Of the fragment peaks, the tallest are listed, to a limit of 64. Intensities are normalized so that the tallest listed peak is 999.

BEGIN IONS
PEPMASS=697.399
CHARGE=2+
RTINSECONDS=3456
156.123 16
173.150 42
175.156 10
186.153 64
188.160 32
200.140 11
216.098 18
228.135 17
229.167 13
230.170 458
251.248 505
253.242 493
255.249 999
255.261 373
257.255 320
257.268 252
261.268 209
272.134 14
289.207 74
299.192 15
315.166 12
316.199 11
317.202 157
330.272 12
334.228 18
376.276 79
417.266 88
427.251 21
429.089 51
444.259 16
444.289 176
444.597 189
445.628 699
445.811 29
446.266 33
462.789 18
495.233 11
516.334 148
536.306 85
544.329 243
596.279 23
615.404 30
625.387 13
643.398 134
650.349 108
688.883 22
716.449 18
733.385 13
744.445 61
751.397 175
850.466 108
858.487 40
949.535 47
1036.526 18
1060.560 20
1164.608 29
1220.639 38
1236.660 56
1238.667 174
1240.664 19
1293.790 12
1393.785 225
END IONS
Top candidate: [+229.1629]-SQVVTNC[+57.0215]K[+229.1629]
Estimated confidence: 0.99
PTMs: a TMT 6/10/11-plex tag on the N-terminus, carbamidomethylation on C7 and a TMT 6/10/11-plex tag on K8 | Theoretical neutral mass: 1392.7801 Da | Cleavages seen: 7 of 7 | Precursor neutral mass: 1392.783 Da
Annotation: 230.17: intact tag, 289.21: a1, 315.17: internal VTN, 317.20: b1, 376.28: y1, 417.27: a2, 427.25: b2-18, 516.33: a3, 536.31: y2, 544.33: b3, 615.40: a4, 625.39: b4-18, 643.40: b4, 650.35: y3, 688.88: parent-17^2+, 716.45: a5, 733.39: y4-18, 744.45: b5, 751.40: y4, 850.47: y5, 858.49: b6, 949.54: y6, 1060.56: y7-17, 1393.79: parent

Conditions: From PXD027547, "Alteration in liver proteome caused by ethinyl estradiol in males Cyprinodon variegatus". Sample origin: Cyprinodon variegatus. Cleaved with trypsin. MS instrument: LTQ Orbitrap Elite.